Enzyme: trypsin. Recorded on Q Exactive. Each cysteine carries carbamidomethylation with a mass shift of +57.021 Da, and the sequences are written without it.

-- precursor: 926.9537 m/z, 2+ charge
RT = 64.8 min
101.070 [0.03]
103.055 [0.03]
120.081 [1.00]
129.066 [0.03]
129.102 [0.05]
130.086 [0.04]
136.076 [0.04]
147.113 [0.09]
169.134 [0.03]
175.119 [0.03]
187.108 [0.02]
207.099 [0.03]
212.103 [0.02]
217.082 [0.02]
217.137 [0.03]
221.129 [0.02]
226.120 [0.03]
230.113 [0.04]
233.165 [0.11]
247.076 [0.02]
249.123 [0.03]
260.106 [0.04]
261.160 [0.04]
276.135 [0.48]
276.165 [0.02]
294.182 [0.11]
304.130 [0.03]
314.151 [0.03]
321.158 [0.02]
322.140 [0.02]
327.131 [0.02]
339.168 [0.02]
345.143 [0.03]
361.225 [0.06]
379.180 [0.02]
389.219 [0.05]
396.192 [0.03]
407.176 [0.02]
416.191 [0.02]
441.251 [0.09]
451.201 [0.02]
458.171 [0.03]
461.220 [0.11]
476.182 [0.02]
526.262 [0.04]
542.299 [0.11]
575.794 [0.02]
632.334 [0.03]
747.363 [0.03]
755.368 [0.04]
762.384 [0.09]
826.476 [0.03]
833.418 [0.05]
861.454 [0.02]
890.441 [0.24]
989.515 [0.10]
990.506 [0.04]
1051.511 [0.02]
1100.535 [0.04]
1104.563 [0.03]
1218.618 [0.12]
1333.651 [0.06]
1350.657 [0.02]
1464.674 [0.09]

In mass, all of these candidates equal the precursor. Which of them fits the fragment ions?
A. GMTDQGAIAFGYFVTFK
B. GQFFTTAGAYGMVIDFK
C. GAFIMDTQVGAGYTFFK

Option C. Totals of matched b and y ions: 4 for A, 3 for B and 14 for C.

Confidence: 99%
What each peak is: 101.07 [a2]; 120.08 [imm(F)]; 129.07 [b2]; 129.10 [y1-H2O]; 130.09 [y1-NH3]; 136.08 [imm(Y)]; 147.11 [y1]; 212.10 [int(TQ-H2O)]; 217.08 [int(DT)]; 221.13 [int(TF-CO)]; 230.11 [int(TQ)]; 233.17 [int(FI-CO)]; 247.08 [int(MD)]; 249.12 [int(TF)]; 261.16 [int(FI)]; 276.14 [b3]; 294.18 [y2]; 304.13 [int(GYT-H2O)]; 322.14 [int(GYT)]; 327.13 [int(DTQ-H2O)]; 345.14 [int(DTQ)]; 361.23 [a4]; 389.22 [b4]; 396.19 [int(TFF)]; 441.25 [y3]; 476.18 [int(MDTQ)]; 542.30 [y4]; 762.38 [y6]; 833.42 [y7]; 890.44 [y8]; 989.52 [y9]; 1100.54 [y10-NH3]; 1218.62 [y11]; 1333.65 [y12]; 1464.67 [y13]